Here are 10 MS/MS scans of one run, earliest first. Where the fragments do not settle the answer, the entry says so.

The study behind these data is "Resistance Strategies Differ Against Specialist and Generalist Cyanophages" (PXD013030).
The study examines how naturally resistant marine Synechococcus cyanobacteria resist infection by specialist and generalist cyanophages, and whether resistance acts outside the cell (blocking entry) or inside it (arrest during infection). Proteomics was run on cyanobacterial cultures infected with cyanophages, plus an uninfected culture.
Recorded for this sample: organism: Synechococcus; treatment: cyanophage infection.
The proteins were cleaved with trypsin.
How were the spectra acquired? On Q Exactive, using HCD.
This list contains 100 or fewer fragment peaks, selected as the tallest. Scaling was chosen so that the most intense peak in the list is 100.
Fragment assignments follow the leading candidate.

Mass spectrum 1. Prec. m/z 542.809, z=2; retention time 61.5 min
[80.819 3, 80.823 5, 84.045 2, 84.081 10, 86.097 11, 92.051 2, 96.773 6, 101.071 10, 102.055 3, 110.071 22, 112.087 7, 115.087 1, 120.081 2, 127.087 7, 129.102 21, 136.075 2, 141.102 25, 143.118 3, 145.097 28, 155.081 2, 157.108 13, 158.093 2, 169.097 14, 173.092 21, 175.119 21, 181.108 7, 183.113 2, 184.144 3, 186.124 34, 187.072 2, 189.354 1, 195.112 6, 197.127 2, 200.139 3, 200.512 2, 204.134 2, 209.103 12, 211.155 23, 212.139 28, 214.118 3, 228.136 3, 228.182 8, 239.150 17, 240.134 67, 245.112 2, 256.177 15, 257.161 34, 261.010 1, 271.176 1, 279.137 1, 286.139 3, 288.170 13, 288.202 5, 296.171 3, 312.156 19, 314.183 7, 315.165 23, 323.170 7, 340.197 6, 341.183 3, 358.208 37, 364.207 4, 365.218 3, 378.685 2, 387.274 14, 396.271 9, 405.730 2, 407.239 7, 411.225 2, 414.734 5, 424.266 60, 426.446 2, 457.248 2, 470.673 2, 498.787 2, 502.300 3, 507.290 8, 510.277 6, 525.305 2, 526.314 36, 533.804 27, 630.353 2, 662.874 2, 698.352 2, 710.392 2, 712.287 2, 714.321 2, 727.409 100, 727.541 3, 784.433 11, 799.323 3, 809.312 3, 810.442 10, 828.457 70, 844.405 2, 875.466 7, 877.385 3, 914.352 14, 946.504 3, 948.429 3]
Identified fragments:
m/z 175.119: y1 +R
m/z 288.202: y2 +L
m/z 387.274: y3 +V
m/z 502.300: y4 +D
m/z 630.353: y5 +Q
m/z 727.409: y6 +P
m/z 364.207: y6 2+
m/z 828.457: y7 +T
m/z 414.734: y7 2+
m/z 507.290: y8 2+ +K(+57.02)
m/z 257.161: b2 +AK(+57.02)
m/z 358.208: b3 +T
m/z 228.136: b4 2+ +P
m/z 698.352: b6 +QD
m/z 157.108: y1-H2O
m/z 158.093: y1-NH3
m/z 271.176: y2-NH3
m/z 710.392: y6-NH3
m/z 810.442: y7-H2O
m/z 405.730: y7-H2O 2+
m/z 498.787: y8-NH3 2+
m/z 239.150: b2-H2O
m/z 240.134: b2-NH3
m/z 340.197: b3-H2O
m/z 341.183: b3-NH3
m/z 533.804: p-H2O 2+
m/z 84.045: imm Q-NH3
m/z 86.097: imm L/I
m/z 101.071: imm Q
m/z 112.087: imm R-NH3
Interpretation: AK(+57.02)TPQDVLR
Match confidence: 70%

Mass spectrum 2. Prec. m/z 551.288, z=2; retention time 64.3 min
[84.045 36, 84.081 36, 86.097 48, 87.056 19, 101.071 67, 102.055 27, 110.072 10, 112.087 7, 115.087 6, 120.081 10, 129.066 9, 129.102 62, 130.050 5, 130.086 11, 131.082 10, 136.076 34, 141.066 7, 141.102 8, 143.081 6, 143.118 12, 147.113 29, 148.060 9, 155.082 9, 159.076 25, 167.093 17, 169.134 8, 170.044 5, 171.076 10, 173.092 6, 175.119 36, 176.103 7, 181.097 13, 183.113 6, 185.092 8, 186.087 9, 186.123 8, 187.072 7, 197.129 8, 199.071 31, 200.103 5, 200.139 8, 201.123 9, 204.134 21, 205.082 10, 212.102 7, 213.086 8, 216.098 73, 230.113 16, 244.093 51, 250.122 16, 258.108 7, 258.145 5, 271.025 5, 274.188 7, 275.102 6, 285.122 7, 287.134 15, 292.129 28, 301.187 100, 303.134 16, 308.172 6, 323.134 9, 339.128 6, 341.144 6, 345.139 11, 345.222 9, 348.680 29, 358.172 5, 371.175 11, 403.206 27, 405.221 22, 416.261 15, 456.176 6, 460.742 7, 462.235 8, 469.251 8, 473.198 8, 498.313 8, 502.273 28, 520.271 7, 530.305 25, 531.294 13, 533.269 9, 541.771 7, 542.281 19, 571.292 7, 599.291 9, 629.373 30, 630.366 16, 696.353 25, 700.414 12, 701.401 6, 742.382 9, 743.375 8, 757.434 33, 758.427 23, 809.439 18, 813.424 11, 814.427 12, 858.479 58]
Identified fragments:
m/z 175.119: y1 +R
m/z 274.188: y2 +V
m/z 345.222: y3 +A
m/z 416.261: y4 +A
m/z 530.305: y5 +N
m/z 629.373: y6 +V
m/z 700.414: y7 +A
m/z 757.434: y8 +G
m/z 858.479: y9 +T
m/z 244.093: b2 +(+57.02)-GE
m/z 345.139: b3 +T
m/z 473.198: b5 +GA
m/z 87.056: a1
m/z 216.098: a2
m/z 542.281: p-H2O 2+
m/z 212.102: int TGA-H2O
m/z 230.113: int TGA
m/z 84.045: imm E-H2O
m/z 102.055: imm E
m/z 112.087: imm R-NH3
Interpretation: (+57.02)-GETGAVNAAVR
Match confidence: 55%
Other possibilities: GE(+57.02)TGAVNAAVR [15%]
The peaks do not settle the modification site.

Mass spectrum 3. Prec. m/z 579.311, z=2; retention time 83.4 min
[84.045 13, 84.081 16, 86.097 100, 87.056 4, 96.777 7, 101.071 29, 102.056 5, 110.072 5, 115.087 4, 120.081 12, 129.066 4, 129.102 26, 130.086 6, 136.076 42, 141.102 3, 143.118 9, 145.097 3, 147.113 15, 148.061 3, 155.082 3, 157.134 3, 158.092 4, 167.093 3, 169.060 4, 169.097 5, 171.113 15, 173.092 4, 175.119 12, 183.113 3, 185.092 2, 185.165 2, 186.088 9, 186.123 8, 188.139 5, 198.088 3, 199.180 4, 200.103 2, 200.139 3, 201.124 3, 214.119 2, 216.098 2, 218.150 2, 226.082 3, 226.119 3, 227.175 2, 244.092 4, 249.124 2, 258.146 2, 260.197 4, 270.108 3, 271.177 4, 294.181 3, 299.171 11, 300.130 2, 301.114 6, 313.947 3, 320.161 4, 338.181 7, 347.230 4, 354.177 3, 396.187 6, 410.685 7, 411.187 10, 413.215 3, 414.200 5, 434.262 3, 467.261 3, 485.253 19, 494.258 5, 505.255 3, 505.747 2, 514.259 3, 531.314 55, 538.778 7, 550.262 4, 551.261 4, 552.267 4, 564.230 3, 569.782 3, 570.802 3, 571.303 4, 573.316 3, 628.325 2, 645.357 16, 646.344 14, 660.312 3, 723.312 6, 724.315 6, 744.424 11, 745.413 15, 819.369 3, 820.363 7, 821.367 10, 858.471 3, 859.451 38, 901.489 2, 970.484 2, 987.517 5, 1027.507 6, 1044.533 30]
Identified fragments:
m/z 147.113: y1 +K
m/z 260.197: y2 +I
m/z 347.230: y3 +S
m/z 434.262: y4 +S
m/z 531.314: y5 +P
m/z 645.357: y6 +N
m/z 744.424: y7 +V
m/z 859.451: y8 +N(+0.98)
m/z 987.517: y9 +Q
m/z 494.258: y9 2+
m/z 1044.533: y10 +G
m/z 171.113: b2 +IG
m/z 299.171: b3 +Q
m/z 414.200: b4 +N(+0.98)
m/z 129.102: y1-H2O
m/z 130.086: y1-NH3
m/z 628.325: y6-NH3
m/z 970.484: y9-NH3
m/z 485.253: y9-H2O 2+
m/z 1027.507: y10-NH3
m/z 514.259: y10-NH3 2+
m/z 396.187: b4-H2O
m/z 143.118: a2
m/z 271.177: a3
m/z 570.802: p-NH3 2+
m/z 158.092: int GQ-CO
m/z 183.113: int SI-H2O
m/z 185.092: int PS
m/z 186.088: int GQ
m/z 186.123: int VN-CO
m/z 201.124: int SI
m/z 214.119: int VN
m/z 216.098: int QN(+0.98)-CO
m/z 244.092: int QN(+0.98)
m/z 301.114: int GQN(+0.98)
m/z 84.045: imm Q-NH3
m/z 84.081: imm K-NH3
m/z 86.097: imm L/I
m/z 87.056: imm N
m/z 101.071: imm Q
m/z 571.303: p-NH3 2+ 13C
Interpretation: IGQN(+0.98)VNPSSIK
Match confidence: 50%
Other possibilities: IGQNVN(+0.98)PSSIK [45%]
The peaks do not settle the modification site.

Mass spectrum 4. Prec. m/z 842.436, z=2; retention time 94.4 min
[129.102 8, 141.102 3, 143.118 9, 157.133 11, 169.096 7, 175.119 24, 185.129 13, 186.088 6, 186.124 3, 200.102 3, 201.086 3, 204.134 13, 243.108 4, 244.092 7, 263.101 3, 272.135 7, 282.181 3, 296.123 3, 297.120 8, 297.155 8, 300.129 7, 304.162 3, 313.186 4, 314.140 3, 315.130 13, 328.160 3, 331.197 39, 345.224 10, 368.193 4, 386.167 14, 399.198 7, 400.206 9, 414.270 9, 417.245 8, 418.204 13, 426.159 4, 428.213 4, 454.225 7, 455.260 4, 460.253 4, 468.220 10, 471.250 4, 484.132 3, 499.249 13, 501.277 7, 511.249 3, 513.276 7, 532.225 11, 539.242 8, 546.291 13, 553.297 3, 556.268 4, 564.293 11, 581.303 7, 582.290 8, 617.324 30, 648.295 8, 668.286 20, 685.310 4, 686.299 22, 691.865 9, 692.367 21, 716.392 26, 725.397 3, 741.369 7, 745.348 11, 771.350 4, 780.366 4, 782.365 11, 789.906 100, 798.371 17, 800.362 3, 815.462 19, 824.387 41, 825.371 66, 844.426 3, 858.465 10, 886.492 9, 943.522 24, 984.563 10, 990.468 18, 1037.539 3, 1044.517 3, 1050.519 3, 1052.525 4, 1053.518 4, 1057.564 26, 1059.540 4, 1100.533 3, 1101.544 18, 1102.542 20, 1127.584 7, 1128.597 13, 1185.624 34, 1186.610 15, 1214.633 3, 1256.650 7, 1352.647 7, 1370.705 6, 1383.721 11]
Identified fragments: nothing assigned
Interpretation: none found

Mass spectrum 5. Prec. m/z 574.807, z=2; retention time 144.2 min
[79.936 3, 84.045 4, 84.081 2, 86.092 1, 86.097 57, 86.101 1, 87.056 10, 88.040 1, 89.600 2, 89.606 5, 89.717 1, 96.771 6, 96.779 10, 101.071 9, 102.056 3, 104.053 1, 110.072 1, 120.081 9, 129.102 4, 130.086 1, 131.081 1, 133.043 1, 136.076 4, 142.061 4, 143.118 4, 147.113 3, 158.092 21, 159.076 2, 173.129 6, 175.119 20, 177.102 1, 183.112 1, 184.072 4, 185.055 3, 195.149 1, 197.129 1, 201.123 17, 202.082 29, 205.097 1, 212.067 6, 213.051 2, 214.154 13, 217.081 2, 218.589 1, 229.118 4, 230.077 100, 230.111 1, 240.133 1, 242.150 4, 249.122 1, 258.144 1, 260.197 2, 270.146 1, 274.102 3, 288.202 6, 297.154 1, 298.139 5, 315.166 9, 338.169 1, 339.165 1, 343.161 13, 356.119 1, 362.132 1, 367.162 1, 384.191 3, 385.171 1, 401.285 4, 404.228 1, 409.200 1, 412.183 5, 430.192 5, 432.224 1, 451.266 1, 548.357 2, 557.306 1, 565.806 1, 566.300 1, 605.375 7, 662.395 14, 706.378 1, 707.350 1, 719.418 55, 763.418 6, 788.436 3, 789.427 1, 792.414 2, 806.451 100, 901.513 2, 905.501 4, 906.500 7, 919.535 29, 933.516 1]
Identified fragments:
m/z 175.119: y1 +R
m/z 288.202: y2 +I
m/z 401.285: y3 +L
m/z 548.357: y4 +F
m/z 605.375: y5 +G
m/z 662.395: y6 +G
m/z 719.418: y7 +G
m/z 806.451: y8 +S
m/z 919.535: y9 +L
m/z 230.077: b2 +(+57.02)-GD
m/z 343.161: b3 +L
m/z 430.192: b4 +S
m/z 158.092: y1-NH3
m/z 788.436: y8-H2O
m/z 789.427: y8-NH3
m/z 451.266: y9-H2O 2+
m/z 212.067: b2-H2O
m/z 412.183: b4-H2O
m/z 87.056: a1
m/z 202.082: a2
m/z 315.166: a3
m/z 565.806: p-H2O 2+
m/z 173.129: int LS-CO
m/z 177.102: int GF-CO
m/z 183.112: int LS-H2O
m/z 201.123: int LS
m/z 205.097: int GF
m/z 229.118: int DL
m/z 240.133: int LSG-H2O
m/z 258.144: int LSG
m/z 86.097: imm L/I
m/z 88.040: imm D
m/z 120.081: imm F
Interpretation: (+57.02)-GDLSGGGFLIR
Match confidence: 60%
Other possibilities: GD(+57.02)LSGGGFLIR [10%]
The peaks do not settle the modification site.

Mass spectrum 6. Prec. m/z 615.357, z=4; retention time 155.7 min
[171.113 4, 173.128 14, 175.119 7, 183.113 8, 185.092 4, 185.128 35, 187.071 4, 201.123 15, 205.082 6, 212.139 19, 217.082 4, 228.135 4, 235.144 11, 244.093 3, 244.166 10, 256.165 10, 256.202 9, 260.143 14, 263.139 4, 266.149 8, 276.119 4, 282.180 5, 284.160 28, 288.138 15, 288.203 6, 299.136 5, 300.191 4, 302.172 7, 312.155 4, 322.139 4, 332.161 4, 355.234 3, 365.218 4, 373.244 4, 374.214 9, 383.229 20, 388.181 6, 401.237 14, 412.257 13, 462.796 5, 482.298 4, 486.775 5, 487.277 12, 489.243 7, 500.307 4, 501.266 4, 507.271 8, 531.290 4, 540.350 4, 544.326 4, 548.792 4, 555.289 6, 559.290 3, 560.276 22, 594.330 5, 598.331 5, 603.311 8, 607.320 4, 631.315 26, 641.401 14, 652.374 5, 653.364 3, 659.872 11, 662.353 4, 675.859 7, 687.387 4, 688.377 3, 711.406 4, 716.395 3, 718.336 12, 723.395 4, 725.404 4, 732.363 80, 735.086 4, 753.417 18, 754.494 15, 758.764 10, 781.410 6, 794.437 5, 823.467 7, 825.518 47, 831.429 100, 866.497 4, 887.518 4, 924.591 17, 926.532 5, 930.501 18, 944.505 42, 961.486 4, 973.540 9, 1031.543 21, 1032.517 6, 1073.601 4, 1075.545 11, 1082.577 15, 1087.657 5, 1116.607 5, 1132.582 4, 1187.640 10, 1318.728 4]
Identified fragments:
m/z 244.166: y2 +PK
m/z 412.257: y4 +PA
m/z 540.350: y5 +K
m/z 641.401: y6 +T
m/z 754.494: y7 +L
m/z 825.518: y8 +A
m/z 924.591: y9 +V
m/z 462.796: y9 2+
m/z 1087.657: y10 +Y
m/z 544.326: y10 2+
m/z 401.237: y11 3+ +N
m/z 725.404: y13 2+ +TF
m/z 823.467: y15 2+ +PV
m/z 887.518: y16 2+ +K
m/z 711.406: y20 3+
m/z 735.086: y21 3+ +A
m/z 758.764: y22 3+ +A
m/z 185.128: b2 +AL
m/z 256.165: b3 +A
m/z 501.266: b6 +ASS
m/z 716.395: y13-H2O 2+
m/z 266.149: int PAP
m/z 559.290: int PVTFN
Interpretation: ALAASSAIKPVTFNYVALTKPAPK
Match confidence: 99%

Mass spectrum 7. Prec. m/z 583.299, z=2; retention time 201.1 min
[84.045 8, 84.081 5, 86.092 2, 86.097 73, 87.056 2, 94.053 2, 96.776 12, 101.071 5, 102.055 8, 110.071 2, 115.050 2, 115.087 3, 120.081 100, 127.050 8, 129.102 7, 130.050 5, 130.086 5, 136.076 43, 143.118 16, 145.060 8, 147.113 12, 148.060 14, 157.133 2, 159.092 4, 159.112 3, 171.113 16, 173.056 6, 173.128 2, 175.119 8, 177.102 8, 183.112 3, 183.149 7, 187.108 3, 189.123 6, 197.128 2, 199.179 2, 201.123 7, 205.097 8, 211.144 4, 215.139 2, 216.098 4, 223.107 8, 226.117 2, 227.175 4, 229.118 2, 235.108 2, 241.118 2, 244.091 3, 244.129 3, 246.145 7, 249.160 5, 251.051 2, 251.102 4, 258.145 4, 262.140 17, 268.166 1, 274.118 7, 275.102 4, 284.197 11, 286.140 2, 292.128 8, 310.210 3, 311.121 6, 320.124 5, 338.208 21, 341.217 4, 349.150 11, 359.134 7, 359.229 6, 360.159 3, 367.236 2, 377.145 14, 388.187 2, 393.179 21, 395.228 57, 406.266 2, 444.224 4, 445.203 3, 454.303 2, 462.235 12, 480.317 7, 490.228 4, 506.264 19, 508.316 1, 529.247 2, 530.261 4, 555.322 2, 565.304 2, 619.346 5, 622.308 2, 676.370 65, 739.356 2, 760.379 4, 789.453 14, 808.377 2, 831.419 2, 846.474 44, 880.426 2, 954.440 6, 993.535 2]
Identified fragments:
m/z 147.113: y1 +K
m/z 262.140: y2 +D
m/z 393.179: y3 +M
m/z 506.264: y4 +L
m/z 619.346: y5 +I
m/z 676.370: y6 +G
m/z 789.453: y7 +I
m/z 395.228: y7 2+
m/z 846.474: y8 +G
m/z 993.535: y9 +F
m/z 173.056: b2 +N(+0.98)G
m/z 320.124: b3 +F
m/z 377.145: b4 +G
m/z 490.228: b5 +I
m/z 129.102: y1-H2O
m/z 130.086: y1-NH3
m/z 244.129: y2-H2O
m/z 359.134: b4-H2O
m/z 145.060: a2
m/z 292.128: a3
m/z 349.150: a4
m/z 462.235: a5
m/z 143.118: int GI-CO
m/z 171.113: int GI
m/z 177.102: int GF-CO
m/z 199.179: int IL-CO
m/z 205.097: int GF
m/z 227.175: int IL
m/z 284.197: int IGI
m/z 341.217: int GIGI
m/z 360.159: int LMD
m/z 84.081: imm K-NH3
m/z 86.097: imm L/I
m/z 120.081: imm F
Interpretation: N(+0.98)GFGIGILMDK
Match confidence: 98%

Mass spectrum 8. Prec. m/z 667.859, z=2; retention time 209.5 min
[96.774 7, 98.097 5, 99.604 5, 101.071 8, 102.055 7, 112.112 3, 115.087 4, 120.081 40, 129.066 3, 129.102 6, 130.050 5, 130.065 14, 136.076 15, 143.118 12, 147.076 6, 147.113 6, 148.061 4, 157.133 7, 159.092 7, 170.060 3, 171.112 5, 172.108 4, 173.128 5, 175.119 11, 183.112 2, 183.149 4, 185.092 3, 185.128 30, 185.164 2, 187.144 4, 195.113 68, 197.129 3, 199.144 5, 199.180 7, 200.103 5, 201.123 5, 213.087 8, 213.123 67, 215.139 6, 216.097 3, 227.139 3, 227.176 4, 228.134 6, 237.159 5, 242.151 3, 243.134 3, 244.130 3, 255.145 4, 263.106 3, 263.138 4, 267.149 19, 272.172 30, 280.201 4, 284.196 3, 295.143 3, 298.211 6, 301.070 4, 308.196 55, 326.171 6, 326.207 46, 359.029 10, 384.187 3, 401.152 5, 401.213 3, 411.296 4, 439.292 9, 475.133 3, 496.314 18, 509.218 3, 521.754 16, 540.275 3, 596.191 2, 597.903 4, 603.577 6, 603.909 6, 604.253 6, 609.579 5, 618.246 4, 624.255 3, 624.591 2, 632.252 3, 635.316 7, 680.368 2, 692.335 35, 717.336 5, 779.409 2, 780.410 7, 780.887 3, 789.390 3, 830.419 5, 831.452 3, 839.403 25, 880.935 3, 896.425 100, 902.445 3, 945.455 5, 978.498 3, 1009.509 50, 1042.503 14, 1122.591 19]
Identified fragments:
m/z 175.119: y1 +R
m/z 272.172: y2 +P
m/z 401.213: y3 +E
m/z 635.316: y5 +SF
m/z 692.335: y6 +G
m/z 839.403: y7 +F
m/z 896.425: y8 +G
m/z 1009.509: y9 +L
m/z 1122.591: y10 +I
m/z 213.123: b2 +(+26.02)-VS
m/z 326.207: b3 +I
m/z 439.292: b4 +L
m/z 496.314: b5 +G
m/z 255.145: y2-NH3
m/z 384.187: y3-NH3
m/z 195.113: b2-H2O
m/z 308.196: b3-H2O
m/z 98.097: a1
m/z 185.128: a2
m/z 298.211: a3
m/z 411.296: a4
m/z 143.118: int LG-CO
m/z 171.112: int LG
m/z 173.128: int SI-CO
m/z 183.112: int SI-H2O
m/z 199.180: int IL-CO
m/z 201.123: int SI
m/z 227.176: int IL
m/z 284.196: int ILG
m/z 102.055: imm E
m/z 120.081: imm F
Interpretation: (+26.02)-VSILGFGSFEPR
Match confidence: 90%

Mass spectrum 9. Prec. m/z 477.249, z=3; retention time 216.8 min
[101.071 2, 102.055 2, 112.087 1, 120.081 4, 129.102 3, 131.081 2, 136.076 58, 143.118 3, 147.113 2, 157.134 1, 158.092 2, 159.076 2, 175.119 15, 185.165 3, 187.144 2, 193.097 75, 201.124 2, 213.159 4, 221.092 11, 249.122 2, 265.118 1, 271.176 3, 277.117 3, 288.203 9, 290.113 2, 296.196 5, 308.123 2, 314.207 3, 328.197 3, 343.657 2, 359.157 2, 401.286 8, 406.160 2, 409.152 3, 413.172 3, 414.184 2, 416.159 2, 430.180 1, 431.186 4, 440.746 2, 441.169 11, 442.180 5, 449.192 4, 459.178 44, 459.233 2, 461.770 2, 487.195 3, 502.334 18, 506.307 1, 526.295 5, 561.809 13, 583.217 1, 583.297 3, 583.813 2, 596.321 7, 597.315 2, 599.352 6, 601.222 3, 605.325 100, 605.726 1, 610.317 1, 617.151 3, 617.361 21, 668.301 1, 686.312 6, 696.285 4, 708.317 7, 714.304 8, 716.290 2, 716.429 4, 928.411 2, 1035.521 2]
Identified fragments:
m/z 175.119: y1 +R
m/z 288.203: y2 +L
m/z 401.286: y3 +I
m/z 502.334: y4 +T
m/z 617.361: y5 +D
m/z 716.429: y6 +V
m/z 526.295: y9 2+ +E(+21.98)AI
m/z 561.809: y10 2+ +A
m/z 605.325: y11 2+ +S
m/z 221.092: b2 +GY
m/z 308.123: b3 +S
m/z 601.222: b6 +AE(+21.98)A
m/z 714.304: b7 +I
m/z 158.092: y1-NH3
m/z 271.176: y2-NH3
m/z 599.352: y5-H2O
m/z 596.321: y11-H2O 2+
m/z 290.113: b3-H2O
m/z 583.217: b6-H2O
m/z 193.097: a2
m/z 686.312: a7
m/z 131.081: int SA-CO
m/z 159.076: int SA
m/z 185.165: int IV-CO
m/z 213.159: int IV
m/z 112.087: imm R-NH3
m/z 136.076: imm Y
Interpretation: GYSAEAIVDTILR with a sodium ion in place of a proton (+21.982 Da) (unlocalised)
Match confidence: 90%

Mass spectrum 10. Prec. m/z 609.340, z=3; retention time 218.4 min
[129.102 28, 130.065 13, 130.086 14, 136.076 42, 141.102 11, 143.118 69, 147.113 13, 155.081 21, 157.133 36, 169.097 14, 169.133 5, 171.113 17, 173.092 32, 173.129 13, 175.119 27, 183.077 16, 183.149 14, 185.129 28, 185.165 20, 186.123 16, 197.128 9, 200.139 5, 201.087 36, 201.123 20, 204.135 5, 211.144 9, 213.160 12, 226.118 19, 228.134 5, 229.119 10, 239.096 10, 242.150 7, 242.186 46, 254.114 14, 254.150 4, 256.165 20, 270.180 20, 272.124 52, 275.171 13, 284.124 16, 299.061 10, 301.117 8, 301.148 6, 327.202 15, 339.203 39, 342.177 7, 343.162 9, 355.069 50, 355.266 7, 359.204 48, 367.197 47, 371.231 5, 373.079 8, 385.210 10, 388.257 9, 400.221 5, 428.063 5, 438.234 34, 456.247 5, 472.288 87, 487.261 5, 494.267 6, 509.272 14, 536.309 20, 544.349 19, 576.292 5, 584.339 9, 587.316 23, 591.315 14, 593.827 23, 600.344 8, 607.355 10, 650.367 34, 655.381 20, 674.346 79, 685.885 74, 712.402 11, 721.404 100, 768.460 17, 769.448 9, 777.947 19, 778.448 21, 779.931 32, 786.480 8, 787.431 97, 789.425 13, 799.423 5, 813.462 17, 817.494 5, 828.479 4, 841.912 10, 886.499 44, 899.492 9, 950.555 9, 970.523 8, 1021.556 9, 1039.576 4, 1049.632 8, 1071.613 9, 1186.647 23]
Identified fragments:
m/z 175.119: y1 +R
m/z 359.204: y3 +PS
m/z 472.288: y4 +L
m/z 587.316: y5 +D
m/z 674.346: y6 +S
m/z 787.431: y7 +L
m/z 886.499: y8 +V
m/z 1071.613: y9 +K(+57.02)
m/z 536.309: y9 2+
m/z 1186.647: y10 +D
m/z 593.827: y10 2+
m/z 650.367: y11 2+ +I
m/z 685.885: y12 2+ +A
m/z 721.404: y13 2+ +A
m/z 777.947: y14 2+ +L
m/z 813.462: y15 2+ +A
m/z 201.087: b2 +EA
m/z 272.124: b3 +A
m/z 385.210: b4 +L
m/z 456.247: b5 +A
m/z 1039.576: b10
m/z 342.177: y3-NH3
m/z 228.134: y4-NH3 2+
m/z 712.402: y13-H2O 2+
m/z 183.077: b2-H2O
m/z 254.114: b3-H2O
m/z 367.197: b4-H2O
m/z 438.234: b5-H2O
m/z 509.272: b6-H2O
m/z 173.092: a2
m/z 157.133: int AL-CO
m/z 173.129: int LS-CO
m/z 183.149: int LP-CO
m/z 185.129: int AL
m/z 185.165: int VL-CO
m/z 201.123: int LS
m/z 211.144: int LP
m/z 213.160: int VL
m/z 229.119: int ID
m/z 256.165: int AAL
m/z 301.148: int DK(+57.02)
m/z 327.202: int AALA
m/z 400.221: int DK(+57.02)V
m/z 778.448: y14 2+ 13C
Interpretation: EAALAAIDK(+57.02)VLSDLPSR
Match confidence: 90%